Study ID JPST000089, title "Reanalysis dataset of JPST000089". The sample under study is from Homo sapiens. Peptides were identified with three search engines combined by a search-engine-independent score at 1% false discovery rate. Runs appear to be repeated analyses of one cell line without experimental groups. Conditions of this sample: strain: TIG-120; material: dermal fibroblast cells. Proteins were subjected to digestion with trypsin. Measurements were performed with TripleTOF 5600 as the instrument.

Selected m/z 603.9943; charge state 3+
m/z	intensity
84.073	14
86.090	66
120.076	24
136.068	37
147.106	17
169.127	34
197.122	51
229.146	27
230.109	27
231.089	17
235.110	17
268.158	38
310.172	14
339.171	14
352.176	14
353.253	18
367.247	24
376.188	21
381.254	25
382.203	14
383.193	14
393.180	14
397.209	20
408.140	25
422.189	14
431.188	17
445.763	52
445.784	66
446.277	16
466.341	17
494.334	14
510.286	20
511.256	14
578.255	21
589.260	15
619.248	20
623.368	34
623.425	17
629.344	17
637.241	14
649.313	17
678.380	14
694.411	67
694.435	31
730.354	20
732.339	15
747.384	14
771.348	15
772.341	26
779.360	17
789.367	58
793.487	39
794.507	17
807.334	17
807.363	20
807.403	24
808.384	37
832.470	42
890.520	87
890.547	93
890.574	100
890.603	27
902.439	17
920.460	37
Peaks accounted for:
310.172	y2
393.180	b3
397.209	y3
408.140	int(YDE)
445.763	y8^2
494.334	int(PVALL)
510.286	y4
619.248	b5-18
623.368	y5
637.241	b5
694.411	y6
793.487	y7
807.363	b7
890.547	y8
902.439	b8-18
Match: TQYDEIGIPVALLSYK (secure)
Mods: none | Monoisotopic mass: 1808.9560 Da | Intensity explained: 26% | Bond coverage: 10 of 15 | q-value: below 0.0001 | Organism: Homo sapiens | Measured neutral mass: 1808.961 Da | Order not shown by the fragments: T1-Y3, D4-E5, I6-G7, Y15-K16